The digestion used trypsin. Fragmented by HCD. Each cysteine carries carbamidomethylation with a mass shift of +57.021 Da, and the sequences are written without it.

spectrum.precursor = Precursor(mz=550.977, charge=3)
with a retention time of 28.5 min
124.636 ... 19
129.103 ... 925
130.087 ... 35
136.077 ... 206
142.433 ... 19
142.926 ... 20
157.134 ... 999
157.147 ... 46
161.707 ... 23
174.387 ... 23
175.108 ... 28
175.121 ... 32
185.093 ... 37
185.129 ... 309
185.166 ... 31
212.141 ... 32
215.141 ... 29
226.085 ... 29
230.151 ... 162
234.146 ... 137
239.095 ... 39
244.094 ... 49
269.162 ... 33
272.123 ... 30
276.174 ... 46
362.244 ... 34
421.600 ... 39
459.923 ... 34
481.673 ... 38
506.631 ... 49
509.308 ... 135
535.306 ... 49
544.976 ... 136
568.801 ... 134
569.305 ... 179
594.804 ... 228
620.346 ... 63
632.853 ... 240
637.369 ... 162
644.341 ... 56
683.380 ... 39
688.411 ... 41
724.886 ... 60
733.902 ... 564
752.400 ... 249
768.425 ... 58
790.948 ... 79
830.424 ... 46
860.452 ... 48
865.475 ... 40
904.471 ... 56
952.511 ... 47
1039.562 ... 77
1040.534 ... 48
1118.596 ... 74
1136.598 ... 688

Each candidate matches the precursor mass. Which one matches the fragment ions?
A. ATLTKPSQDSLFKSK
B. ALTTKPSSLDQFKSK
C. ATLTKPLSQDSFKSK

B
b and y ion matches: 9 for A, 14 for B and 8 for C.

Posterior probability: 99%
Peak identities:
234.146,y2
362.244,y3
509.308,y4
637.369,y5
752.400,y6
865.475,y7
952.511,y8
1039.562,y9
1136.598,y10
568.801,y10^2
632.853,y11^2
683.380,y12^2
733.902,y13^2
185.129,b2
129.103,y1-H2O
130.087,y1-NH3
620.346,y5-NH3
1118.596,y10-H2O
724.886,y13-H2O^2
768.425,b8-H2O
157.134,a2
544.976,precursor-H2O^3
185.093,internal-PS
212.141,internal-TK-H2O
215.141,internal-LT
230.151,internal-TK
244.094,internal-DQ
272.123,internal-PSS
276.174,internal-FK
569.305,y10^2 M+1